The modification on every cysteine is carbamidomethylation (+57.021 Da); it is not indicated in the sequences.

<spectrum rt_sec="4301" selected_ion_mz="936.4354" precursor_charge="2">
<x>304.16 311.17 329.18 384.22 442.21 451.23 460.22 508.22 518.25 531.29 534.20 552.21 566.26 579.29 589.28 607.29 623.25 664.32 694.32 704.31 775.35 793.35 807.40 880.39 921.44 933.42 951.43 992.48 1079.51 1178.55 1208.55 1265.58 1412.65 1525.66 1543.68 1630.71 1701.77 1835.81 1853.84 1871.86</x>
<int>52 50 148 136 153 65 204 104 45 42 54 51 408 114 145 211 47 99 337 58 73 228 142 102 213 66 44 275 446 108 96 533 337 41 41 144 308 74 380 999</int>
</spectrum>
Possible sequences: {"AVASMFGESANLQDFER": "high, 99%"}
Mods: none
Molecular formula: C80H122N22O28S
Cleavages seen: 14 of 16
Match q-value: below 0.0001
Protein: DUF3300 domain-containing protein (SAMN05444388_102334, A0A1M5J0N9)
Position in protein: 41-57
Organism: Flavobacterium johnsoniae
Observed mass: 1870.856 Da
Annotation: 304.16: y2, 311.17: b4-H2O, 329.18: b4, 442.21: b5-H2O, 451.23: y3, 460.22: b5, 566.26: y4, 579.29: a6, 589.28: b6-H2O, 607.29: b6, 664.32: b7, 694.32: y5, 775.35: b8-H2O, 793.35: b8, 807.40: y6, 880.39: b9, 921.44: y7, 933.42: b10-H2O, 951.43: b10, 992.48: y8, 1079.51: y9, 1178.55: b12, 1208.55: y10, 1265.58: y11, 1412.65: y12, 1525.66: y13-H2O, 1543.68: y13, 1630.71: y14, 1701.77: y15, 1871.86: parent

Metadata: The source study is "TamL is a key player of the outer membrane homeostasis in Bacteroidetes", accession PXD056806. This sample is of Flavobacterium johnsoniae origin. The digest was prepared with trypsin. The mass spectrometer used for acquisition was timsTOF Pro.